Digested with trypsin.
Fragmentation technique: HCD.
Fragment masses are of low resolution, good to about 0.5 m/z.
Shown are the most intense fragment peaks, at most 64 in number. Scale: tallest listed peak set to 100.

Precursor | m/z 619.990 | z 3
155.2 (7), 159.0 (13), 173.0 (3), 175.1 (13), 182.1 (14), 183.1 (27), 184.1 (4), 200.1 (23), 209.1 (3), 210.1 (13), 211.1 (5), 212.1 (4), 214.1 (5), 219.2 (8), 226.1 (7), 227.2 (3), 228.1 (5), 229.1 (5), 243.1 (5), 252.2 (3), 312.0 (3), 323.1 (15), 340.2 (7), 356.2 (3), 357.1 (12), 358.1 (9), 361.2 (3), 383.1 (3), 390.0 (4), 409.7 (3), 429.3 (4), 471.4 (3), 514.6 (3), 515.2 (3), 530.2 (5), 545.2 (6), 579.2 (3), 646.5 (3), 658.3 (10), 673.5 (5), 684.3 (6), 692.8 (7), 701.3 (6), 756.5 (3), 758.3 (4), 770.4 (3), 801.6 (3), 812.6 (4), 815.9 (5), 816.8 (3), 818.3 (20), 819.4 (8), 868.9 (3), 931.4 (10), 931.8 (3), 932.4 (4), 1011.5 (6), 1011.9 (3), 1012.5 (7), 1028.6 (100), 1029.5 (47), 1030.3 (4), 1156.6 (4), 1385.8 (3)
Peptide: QVFVNNKPIC(+57.02)QFAHR, probability 99%
Mods: carbamidomethylation on C10 | Formula: C83H128N26O21S | Calculated mass: 1856.9468 Da | Share of listed intensity explained: 55% | Bond coverage: 11 of 14 | Residues whose order the peaks leave open: Q1-V2, F3-V4
Fragment matches:
175.1 y1
200.1 a2
210.1 b2-H2O
228.1 b2
312.0 y2
357.1 b3-H2O
383.1 y3
409.7 y6²⁺
514.6 y8²⁺
530.2 y4
658.3 y5
692.8 y11²⁺
815.9 y13²⁺
818.3 y6
819.4 y6 13C
931.4 y7
1011.5 y8-NH3
1028.6 y8
1029.5 y8 13C
1156.6 y9